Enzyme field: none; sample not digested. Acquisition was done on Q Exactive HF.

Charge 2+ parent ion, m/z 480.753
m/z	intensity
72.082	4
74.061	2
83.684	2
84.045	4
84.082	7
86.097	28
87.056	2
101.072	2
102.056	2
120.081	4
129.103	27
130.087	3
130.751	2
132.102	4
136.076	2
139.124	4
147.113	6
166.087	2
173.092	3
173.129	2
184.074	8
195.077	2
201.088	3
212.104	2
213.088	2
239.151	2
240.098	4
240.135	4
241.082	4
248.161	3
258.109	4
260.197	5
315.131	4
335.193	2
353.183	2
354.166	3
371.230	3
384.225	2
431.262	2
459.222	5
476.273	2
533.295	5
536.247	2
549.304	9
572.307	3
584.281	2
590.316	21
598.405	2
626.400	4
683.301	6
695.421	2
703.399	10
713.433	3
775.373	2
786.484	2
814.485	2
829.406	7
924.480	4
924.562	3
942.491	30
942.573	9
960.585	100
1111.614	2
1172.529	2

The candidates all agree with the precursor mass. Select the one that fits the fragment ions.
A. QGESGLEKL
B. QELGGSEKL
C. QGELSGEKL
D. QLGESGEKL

B (QELGGSEKL). Matched b and y ions by option: 4 for A, 8 for B, 5 for C and 4 for D.

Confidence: confident, 99%
Annotated peaks: Imm-E-H2O (84.045); Imm-K-NH3 (84.082); Imm-L/I (86.097); a1 (101.072); Imm-E (102.056); y1 (132.102); b2-H2O (240.098); b2-NH3 (241.082); b2 (258.109); y2 (260.197); b3-H2O (353.183); b3-NH3 (354.166); y3-H2O (371.230); y4 (476.273); y5 (533.295); y6-H2O (572.307); y6 (590.316); b7-H2O (683.301); y7 (703.399); b8 (829.406)